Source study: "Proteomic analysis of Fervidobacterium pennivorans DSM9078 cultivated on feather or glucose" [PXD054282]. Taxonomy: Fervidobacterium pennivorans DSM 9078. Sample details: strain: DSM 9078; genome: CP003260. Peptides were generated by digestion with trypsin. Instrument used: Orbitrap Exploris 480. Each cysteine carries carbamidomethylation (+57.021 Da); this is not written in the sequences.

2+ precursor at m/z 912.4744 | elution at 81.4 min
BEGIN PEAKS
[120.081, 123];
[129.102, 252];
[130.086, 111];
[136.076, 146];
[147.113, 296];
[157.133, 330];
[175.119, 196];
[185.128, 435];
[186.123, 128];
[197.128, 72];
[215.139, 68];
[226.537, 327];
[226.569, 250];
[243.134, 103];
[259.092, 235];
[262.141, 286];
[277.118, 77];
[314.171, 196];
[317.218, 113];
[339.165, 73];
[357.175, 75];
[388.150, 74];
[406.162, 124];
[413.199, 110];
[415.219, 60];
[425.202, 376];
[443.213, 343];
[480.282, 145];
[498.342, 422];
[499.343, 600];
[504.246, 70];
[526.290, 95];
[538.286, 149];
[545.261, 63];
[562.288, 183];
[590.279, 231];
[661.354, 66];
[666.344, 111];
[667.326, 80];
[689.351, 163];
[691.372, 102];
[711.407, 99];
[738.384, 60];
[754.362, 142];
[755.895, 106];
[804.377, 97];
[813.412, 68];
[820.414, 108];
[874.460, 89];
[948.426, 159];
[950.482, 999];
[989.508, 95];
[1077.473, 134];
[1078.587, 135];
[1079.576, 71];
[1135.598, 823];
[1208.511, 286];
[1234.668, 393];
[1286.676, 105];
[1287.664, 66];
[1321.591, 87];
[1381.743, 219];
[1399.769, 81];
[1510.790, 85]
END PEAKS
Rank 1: ALEEFVGKPVSEIYDK
Reliability: confident
Elemental formula: C84H130N18O27
Precursor mass error: -0.6 ppm
Explained intensity: 68%
Source protein: ABC-type dipeptide transport system, periplasmic component (Ferpe_0761, H9UBI5)
Residues: 145-160
Taxon: Fervidobacterium pennivorans
Measured neutral mass: 1822.934 Da
Termini: one end was not made by the enzyme
Order taken from the database: A1-L2, P9-V10
Ion assignments:
120.081,imm F
129.102,y(1)-H2O
130.086,y(1)-NH3
136.076,imm Y
147.113,y(1)
157.133,a(2)
185.128,b(2)
186.123,internal-GK
197.128,internal-PV
215.139,internal-LE-CO
243.134,internal-LE
259.092,internal-EE
262.141,y(2)
277.118,internal-EF
314.171,b(3)
388.150,internal-EEF-H2O
406.162,internal-EEF
415.219,a(4)
425.202,y(3)
443.213,b(4)
526.290,internal-PVSEI
538.286,y(4)
562.288,a(5)
590.279,b(5)
661.354,a(6)
667.326,y(5)
689.351,b(6)
691.372,y(12)^2
754.362,y(6)
755.895,y(13)^2
820.414,y(14)^2
874.460,b(8)
950.482,y(8)
1078.587,y(9)
1135.598,y(10)
1234.668,y(11)
1286.676,b(12)
1381.743,y(12)
1510.790,y(13)